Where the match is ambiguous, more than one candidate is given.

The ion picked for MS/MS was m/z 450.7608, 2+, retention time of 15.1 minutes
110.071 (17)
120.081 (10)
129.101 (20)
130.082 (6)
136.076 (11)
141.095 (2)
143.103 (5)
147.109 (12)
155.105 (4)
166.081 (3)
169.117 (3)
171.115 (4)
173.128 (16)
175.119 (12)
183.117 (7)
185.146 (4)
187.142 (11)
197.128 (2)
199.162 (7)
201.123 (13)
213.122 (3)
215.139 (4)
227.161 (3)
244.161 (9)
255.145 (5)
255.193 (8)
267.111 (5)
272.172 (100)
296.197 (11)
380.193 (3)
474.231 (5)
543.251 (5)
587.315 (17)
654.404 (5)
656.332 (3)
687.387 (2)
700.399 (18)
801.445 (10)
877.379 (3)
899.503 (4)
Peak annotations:
* 175.12 = y_1+
* 272.17 = y_2+
* 474.23 = y_4+
* 587.32 = y_5+
* 700.40 = y_6+
* 801.45 = y_7+
* 201.12 = b_2+
* 255.15 = y_2-NH3+
* 296.20 = b_3-H2O+
* 173.13 = a_2+
* 187.14 = TI-CO internal
* 197.13 = TI-H2O internal
* 215.14 = TI internal
Peptide call: VTILSDPR
Certainty: secure, 99%
Alternatives: none
Formula: C39H69N11O13; Monoisotopic mass: 899.5076 Da; Precursor mass error: -0.6 ppm; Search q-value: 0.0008; Residues whose order the peaks leave open: S5-D6

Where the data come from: Digestion: trypsin.